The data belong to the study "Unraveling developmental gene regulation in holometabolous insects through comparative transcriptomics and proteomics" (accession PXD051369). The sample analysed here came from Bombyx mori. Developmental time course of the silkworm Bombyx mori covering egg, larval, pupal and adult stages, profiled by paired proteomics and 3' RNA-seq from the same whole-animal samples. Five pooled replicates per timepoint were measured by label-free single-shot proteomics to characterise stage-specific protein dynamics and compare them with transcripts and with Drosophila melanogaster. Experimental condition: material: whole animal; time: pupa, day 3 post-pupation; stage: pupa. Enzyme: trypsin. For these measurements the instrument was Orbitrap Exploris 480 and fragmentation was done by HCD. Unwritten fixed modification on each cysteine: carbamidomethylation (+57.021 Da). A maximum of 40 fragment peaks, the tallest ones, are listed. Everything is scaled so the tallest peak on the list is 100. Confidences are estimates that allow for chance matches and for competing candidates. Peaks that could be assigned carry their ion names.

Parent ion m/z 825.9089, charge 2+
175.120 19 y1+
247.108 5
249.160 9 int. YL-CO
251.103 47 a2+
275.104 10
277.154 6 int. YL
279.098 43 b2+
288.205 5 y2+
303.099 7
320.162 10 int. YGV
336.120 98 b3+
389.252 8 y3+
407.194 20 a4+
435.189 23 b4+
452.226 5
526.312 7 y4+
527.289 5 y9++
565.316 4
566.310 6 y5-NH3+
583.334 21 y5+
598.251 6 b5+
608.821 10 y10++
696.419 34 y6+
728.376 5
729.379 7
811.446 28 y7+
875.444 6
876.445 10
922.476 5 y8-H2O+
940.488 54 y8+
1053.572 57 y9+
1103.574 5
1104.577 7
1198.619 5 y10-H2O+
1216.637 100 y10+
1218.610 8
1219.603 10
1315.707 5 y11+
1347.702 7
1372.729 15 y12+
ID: DYGVYLEDLGHTLR 99%
Elemental formula: C74H111N19O24
Intensity explained: 87%
Cleavages seen: 12 of 13
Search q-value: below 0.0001
Neutral mass: 1649.803 Da
Order not fixed by the main ion series: D1-Y2